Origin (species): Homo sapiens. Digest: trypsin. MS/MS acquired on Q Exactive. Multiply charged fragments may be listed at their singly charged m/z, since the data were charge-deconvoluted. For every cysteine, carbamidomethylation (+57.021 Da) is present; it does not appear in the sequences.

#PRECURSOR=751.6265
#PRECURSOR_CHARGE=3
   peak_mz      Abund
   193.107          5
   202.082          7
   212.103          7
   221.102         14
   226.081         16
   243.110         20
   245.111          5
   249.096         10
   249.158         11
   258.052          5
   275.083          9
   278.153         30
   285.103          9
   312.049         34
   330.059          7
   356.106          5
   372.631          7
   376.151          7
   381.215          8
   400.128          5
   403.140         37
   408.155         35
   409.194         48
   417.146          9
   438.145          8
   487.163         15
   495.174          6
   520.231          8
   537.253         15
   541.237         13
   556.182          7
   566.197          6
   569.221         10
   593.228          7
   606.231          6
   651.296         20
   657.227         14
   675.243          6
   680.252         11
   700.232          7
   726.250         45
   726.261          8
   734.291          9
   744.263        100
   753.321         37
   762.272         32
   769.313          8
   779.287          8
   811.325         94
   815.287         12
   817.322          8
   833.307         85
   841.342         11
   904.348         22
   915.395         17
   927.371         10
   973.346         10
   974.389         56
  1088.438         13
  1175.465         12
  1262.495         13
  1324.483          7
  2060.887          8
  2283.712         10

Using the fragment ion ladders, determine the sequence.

Precursor m/z = 751.6265, charge = 3+, neutral mass = 2251.858 Da.

y series read C-terminus first; origin at water plus a proton (19.018):
y2 278.153: +259.135 = perhaps K + M (order unknown)
y3 409.194: +131.041 = M
y4 537.253: +128.059 = Q
y5 651.296: +114.043 = N
y6 811.325: +160.029 = C(+57.02)
y7 974.389: +163.064 = Y
y8 1088.438: +114.049 = N
y9 1175.465: +87.027 = S
y10 1262.495: +87.030 = S
Last y ion to MH+: 990.37 = an open gap

Starting from a proton (1.007), the b series reads from the N-terminus:
b2 285.103: +284.096 = perhaps H + M(+15.99) (order unknown)
b3 400.128: +115.025 = D
b4 487.163: +87.035 = S
b6 675.243: +188.080 = perhaps G + M, or S + T (order unknown)
b7 762.272: +87.029 = S
b8 833.307: +71.035 = A
b9 904.348: +71.041 = A

Across the two ladders, b 904.348 to the complement of y 1262.495: 87.03 = S

That gives [gap 284.096]DS[gap 188.080]SAASSSNYCNQM[gap 259.135]; these steps do not settle the rest.

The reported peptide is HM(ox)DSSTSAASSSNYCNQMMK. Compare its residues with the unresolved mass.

284.096 = HM(ox) (calculated 284.094)
188.080 = ST (calculated 188.080)
259.135 = MK (calculated 259.135)
Total: 2251.860 Da calculated, 2251.858 Da from the precursor.

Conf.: high, 90%
Next best: H(ox)MDSSTSAASSSNYCNQMMK [very low, 5%]
Peak labels for the first candidate: {"202.082": "internal SN", "221.102": "b2-CH4SO", "243.110": "internal NQ", "275.083": "internal CN", "278.153": "y2", "285.103": "b2", "372.631": "b7-H2O^2", "400.128": "b3", "403.140": "internal CNQ", "408.155": "b8-H2O^2", "409.194": "y3", "438.145": "internal NYC", "487.163": "b4", "520.231": "y4-NH3", "537.253": "y4", "556.182": "b5-H2O", "651.296": "y5", "657.227": "b6-H2O", "675.243": "b6", "744.263": "b7-H2O", "762.272": "b7", "769.313": "b8-CH4SO", "811.325": "y6", "833.307": "b8", "904.348": "b9", "927.371": "y17^2", "974.389": "y7", "1088.438": "y8", "1175.465": "y9", "1262.495": "y10"}